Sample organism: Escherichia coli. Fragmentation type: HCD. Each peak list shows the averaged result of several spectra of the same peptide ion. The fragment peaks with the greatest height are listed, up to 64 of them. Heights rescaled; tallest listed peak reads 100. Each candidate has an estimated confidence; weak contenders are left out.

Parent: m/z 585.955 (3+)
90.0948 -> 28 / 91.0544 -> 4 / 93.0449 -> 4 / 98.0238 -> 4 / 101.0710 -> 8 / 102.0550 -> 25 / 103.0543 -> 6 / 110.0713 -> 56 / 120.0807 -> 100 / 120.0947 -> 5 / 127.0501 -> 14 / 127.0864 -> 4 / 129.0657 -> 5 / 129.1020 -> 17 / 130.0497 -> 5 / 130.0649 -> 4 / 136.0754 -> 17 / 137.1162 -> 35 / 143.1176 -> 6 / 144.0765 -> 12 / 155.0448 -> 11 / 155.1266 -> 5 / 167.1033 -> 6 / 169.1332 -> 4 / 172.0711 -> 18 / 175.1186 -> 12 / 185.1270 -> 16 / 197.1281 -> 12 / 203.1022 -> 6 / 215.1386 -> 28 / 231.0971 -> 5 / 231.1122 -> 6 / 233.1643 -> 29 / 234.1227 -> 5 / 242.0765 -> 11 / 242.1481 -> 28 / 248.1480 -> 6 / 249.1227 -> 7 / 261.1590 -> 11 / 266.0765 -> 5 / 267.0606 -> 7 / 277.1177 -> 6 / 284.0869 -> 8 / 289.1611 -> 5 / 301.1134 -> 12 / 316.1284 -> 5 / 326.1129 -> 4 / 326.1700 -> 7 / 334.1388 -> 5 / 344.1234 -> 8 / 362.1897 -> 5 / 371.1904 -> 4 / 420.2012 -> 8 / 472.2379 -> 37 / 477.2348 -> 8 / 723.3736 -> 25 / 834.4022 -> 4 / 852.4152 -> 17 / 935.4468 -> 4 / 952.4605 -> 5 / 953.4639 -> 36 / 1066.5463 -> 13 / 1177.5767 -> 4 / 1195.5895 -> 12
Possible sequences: {"NGEFIEITEK[+8.0142]DTEGR[+10.0083]": "99%"}
Modified residues: a heavy SILAC label on K10 and a heavy SILAC label on R15 | Elemental formula: C61[13C]12H116N14[15N]6O29 | Explained intensity: 61% | Bond coverage: 11 of 14 | Protein match: Alkyl hydroperoxide reductase C (ahpC, P0AE08) | Location: 18-32 | Protein's organism: Escherichia coli
Labelled peaks: 185.1270 y1, 242.1481 y2, 371.1904 y3, 472.2379 y4, 723.3736 y6, 362.1897 y6^2+, 852.4152 y7, 953.4639 y8, 477.2348 y8^2+, 1066.5463 y9, 1195.5895 y10, 172.0711 b2, 301.1134 b3, 834.4022 y7-H2O, 935.4468 y8-H2O, 1177.5767 y10-H2O, 155.0448 b2-NH3, 284.0869 b3-NH3, 144.0765 a2, 197.1281 internal-IT-H2O, 203.1022 internal-TE-CO, 215.1386 internal-IT, 231.0971 internal-TE, 233.1643 internal-FI-CO, 249.1227 internal-EF-CO, 261.1590 internal-FI, 277.1177 internal-EF, 316.1284 internal-GEF-H2O, 334.1388 internal-GEF, 102.0550 imm. E, 120.0807 imm. F